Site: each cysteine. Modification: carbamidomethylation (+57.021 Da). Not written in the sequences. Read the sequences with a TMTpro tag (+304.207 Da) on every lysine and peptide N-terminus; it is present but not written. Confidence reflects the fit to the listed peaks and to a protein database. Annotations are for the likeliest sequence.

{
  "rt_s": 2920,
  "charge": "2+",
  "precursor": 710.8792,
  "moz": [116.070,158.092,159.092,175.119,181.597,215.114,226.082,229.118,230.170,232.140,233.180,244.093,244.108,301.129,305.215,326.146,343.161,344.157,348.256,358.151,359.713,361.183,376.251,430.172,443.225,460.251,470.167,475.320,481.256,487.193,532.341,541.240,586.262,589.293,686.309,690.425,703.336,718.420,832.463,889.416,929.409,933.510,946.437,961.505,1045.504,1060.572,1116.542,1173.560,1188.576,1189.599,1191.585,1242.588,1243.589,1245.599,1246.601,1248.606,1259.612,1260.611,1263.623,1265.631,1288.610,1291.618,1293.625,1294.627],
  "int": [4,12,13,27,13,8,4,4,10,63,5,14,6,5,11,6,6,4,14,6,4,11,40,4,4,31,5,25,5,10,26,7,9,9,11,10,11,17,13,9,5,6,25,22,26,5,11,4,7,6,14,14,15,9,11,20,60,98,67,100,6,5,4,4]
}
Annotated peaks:
ion	m/z
y1 +R	175.119
y2 +G	232.140
y3 +E	361.183
y4 +V	460.251
y5 +E	589.293
y6 +N	703.336
y7 +W	889.416
y8 +G	946.437
y9 +V	1045.504
b1 +A	376.251
b2 +V	475.320
b3 +G	532.341
b4 +W	718.420
b5 +N	832.463
b6 +E	961.505
b7 +V	1060.572
y1-NH3	158.092
y2-NH3	215.114
y3-NH3	344.157
y4-NH3	443.225
y6-NH3	686.309
y8-NH3	929.409
a1	348.256
a4	690.425
a6	933.510
int NE-H2O	226.082
int EV	229.118
int NE	244.093
int GW	244.108
int WN	301.129
int NEV	343.161
int GWN	358.151
int WNE	430.172
int GWNE	487.193
imm(W)	159.092
cleaved tag	305.215
Assignment: AVGWNEVEGR
P(correct): 0.99
Formula: C56[13C]7H98N16[15N]2O19
Theoretical neutral mass: 1419.7431 Da
Measured neutral mass: 1419.744 Da

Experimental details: Biological source: Mus musculus. Experimental condition: material: liver; mixed channels: liver from 8 mouse strains (129S1/SvImJ, A/J, C57BL/6J, CAST/EiJ, NOD/ShiLtJ, NZO/HlLtJ, PWK/PhJ, WSB/EiJ). Cleaved with trypsin. Spectra were acquired by HCD fragmentation; the instrument was Orbitrap Eclipse.